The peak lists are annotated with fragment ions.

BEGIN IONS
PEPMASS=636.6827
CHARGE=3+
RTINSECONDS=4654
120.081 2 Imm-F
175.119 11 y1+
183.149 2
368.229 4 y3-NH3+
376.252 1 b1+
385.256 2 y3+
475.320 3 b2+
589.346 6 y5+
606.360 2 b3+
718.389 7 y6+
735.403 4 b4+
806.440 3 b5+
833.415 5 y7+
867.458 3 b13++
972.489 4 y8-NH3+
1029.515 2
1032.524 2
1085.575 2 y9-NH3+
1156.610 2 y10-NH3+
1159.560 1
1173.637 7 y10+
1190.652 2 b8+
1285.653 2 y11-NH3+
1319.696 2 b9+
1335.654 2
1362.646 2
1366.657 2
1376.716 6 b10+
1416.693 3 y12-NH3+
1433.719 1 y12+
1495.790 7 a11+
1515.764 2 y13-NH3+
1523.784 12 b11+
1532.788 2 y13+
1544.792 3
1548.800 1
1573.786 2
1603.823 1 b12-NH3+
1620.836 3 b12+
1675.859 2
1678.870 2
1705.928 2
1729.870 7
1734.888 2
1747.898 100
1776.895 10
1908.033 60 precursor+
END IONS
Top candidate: [TMTpro]-AVMEALRDEGFPIR [99%]
Elemental formula: C78[13C]7H139N21[15N]2O24S; Theoretical neutral mass: 1907.0260 Da; Precursor error: +0.2 ppm; Explained intensity: 54%; Backbone bonds with an ion: 12 of 13; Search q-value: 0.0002; Protein: Leucine-rich PPR motif-containing protein, mitochondrial (Lrpprc, Q5SGE0); Species: Rattus norvegicus; Measured neutral mass: 1907.026 Da; Residues whose order the peaks leave open: L6-R7

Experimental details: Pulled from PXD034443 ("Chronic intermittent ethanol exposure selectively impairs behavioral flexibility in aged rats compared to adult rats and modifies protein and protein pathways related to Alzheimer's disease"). Biological source: Rattus norvegicus. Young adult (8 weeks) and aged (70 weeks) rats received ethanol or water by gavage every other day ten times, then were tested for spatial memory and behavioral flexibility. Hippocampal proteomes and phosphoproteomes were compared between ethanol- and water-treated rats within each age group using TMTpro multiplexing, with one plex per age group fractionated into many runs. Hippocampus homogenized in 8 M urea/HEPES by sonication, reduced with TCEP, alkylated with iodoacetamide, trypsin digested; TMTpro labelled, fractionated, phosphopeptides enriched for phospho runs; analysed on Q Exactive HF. Conditions of this sample: material: hippocampus; time: aged (70 weeks old at start); tmt mix: ethanol gavage and water gavage rats; fraction: 4. Cleavage enzyme: trypsin. MS instrument: Q Exactive HF.